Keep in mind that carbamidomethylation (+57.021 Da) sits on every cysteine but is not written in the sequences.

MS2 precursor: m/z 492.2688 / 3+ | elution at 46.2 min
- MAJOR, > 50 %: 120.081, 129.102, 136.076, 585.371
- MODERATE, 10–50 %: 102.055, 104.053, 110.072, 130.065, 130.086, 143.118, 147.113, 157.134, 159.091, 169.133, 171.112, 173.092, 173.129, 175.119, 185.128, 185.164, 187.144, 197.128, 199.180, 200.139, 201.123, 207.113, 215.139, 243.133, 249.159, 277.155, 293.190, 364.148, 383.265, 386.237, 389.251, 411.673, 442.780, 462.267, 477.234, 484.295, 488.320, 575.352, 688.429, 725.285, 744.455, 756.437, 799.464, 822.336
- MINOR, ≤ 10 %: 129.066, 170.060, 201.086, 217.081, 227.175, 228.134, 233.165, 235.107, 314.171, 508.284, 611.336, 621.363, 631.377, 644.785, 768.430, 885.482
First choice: LYEALEGNPVTIR
Confidence in the match: secure
Next best: none close
Mods: none
Chemical formula: C66H107N17O21
Intensity explained: 34%
Bonds covered: 8 of 12
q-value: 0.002
What each peak is: 136.076: immonium Y; 585.371: y5; 293.190: y5++; 249.159: a2; 389.251: y3; 175.119: y1; 277.155: b2; 102.055: immonium E; 488.320: y4; 756.437: y7; 364.148: internal YEA; 477.234: b4; 314.171: internal EAL; 885.482: y8

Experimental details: Digestion: trypsin.